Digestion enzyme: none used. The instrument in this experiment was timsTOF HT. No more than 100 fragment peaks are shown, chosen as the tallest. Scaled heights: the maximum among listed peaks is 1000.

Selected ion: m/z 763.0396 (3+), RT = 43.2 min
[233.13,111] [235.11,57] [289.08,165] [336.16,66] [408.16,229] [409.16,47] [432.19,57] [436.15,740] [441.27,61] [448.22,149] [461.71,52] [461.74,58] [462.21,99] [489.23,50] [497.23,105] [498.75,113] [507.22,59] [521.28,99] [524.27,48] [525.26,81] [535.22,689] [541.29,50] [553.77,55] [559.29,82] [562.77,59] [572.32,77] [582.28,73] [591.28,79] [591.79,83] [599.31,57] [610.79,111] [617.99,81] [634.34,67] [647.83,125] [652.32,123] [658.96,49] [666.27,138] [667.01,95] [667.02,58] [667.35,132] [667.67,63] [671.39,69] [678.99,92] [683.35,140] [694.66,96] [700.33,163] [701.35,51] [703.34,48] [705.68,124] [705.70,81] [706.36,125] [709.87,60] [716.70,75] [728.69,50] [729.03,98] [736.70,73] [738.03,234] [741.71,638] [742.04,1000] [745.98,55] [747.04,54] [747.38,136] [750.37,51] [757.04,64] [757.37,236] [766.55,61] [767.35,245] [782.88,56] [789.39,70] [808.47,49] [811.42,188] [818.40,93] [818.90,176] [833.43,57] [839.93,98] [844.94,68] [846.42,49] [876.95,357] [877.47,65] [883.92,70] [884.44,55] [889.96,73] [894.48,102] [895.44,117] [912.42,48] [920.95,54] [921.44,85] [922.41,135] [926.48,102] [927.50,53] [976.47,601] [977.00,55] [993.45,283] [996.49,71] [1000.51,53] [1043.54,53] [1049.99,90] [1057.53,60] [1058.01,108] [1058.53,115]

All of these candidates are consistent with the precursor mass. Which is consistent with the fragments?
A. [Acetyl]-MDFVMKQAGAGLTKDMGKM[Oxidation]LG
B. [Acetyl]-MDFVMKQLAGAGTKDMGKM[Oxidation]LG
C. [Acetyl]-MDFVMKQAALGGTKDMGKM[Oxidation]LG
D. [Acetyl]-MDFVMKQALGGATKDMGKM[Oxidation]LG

The answer is D. Series b and y, matched ions: 28 for A, 29 for B, 28 for C and 33 for D.

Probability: 0.98
Peak assignments: 289.08 b2, 336.16 y3, 408.16 a3, 432.19 internal KDMG, 436.15 b3, 448.22 y8++, 461.71 b7++, 497.23 b8++, 498.75 y9++, 521.28 y5, 525.26 y10-H2O++, 535.22 b4, 553.77 b9++, 559.29 y12-CH4SO++, 562.77 y11++, 582.28 b10++, 591.28 y12++, 610.79 b11++, 617.99 y18+++, 647.83 y13++, 652.32 y6, 666.27 b5, 683.35 y14++, 741.71 prec-CH4SO+++, 742.04 prec-CH4SO+++ isotope, 747.38 y15++, 757.04 prec-H2O+++, 757.37 prec-NH3+++, 767.35 y7, 811.42 y16++, 818.40 b15++, 818.90 b15++ isotope, 876.95 y17++, 883.92 b16++, 894.48 y18-CH4SO++, 895.44 y8, 912.42 b17++, 922.41 b7, 926.48 y18++, 976.47 b18++, 993.45 b8, 996.49 y9, 1049.99 b19++, 1057.53 y20++